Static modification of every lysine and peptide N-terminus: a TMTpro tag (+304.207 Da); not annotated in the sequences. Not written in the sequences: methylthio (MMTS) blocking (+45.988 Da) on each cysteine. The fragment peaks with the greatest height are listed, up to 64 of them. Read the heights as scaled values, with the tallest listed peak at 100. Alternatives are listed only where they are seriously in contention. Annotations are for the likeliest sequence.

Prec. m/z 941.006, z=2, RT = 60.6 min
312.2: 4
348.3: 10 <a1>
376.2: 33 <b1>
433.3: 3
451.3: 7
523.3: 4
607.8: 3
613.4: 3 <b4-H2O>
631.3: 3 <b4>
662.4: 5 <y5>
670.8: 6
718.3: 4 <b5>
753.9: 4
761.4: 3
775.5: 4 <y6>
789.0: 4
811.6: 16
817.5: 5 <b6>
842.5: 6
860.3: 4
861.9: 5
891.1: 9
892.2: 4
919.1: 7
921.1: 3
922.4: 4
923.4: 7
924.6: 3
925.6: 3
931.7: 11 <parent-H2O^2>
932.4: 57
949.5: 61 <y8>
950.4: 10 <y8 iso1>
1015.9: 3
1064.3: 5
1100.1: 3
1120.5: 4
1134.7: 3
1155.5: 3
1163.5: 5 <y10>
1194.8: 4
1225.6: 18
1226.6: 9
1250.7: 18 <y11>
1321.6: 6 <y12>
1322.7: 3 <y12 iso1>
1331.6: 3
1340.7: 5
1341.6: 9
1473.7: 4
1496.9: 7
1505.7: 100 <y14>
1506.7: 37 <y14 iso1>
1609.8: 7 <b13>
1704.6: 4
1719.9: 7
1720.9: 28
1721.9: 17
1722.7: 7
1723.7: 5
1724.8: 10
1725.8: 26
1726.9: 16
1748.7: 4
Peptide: APSASVDSSLYNLPR
Match probability: 0.99
Explained intensity: 47%
Cleavages seen: 9 of 14
Protein match: GRB2-associated-binding protein 1 (GAB1, Q13480)
Protein positions: 249-263
Organism: Homo sapiens
Residues the ladder does not order: P2-S3, Y11-L13, P14-R15

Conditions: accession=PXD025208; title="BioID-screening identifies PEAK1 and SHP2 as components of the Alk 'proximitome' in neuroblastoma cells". In terms of species, the sample is from Homo sapiens. The sample: strain: neuroblastoma cell line expressing inducible ALK-BirA*; material: cells; extract: streptavidin pull-down of biotinylated proteins. The protease here was trypsin. Spectra were acquired by CID fragmentation; the instrument was Orbitrap Fusion Lumos. Fragment masses are of low resolution, good to about 0.5 m/z.